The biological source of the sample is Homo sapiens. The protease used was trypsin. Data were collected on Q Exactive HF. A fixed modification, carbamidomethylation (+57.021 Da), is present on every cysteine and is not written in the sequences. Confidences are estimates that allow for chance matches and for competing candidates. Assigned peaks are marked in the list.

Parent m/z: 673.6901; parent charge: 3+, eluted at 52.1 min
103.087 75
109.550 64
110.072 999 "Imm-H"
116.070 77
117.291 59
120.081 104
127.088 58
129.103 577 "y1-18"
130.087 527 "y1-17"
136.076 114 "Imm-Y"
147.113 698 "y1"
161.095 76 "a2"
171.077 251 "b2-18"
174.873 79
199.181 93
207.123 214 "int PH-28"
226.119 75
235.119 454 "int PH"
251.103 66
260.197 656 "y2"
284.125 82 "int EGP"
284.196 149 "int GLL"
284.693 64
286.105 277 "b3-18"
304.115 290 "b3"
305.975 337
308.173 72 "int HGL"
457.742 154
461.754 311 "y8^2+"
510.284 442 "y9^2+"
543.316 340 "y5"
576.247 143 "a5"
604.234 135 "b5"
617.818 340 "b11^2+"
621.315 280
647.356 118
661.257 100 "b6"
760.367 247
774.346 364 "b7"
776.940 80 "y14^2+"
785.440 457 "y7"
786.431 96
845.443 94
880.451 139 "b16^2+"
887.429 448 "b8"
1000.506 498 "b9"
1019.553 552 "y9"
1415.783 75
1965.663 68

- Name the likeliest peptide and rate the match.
  STDYHGLLLPHIEGPEIK
Assignment confidence: almost certain
Not ruled out: -

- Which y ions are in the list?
  y1, y2, y5, y7, y8, y9 and y14.

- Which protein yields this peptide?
  Myotubularin-related protein 12 (MTMR12, Q9C0I1), residues 620 to 637.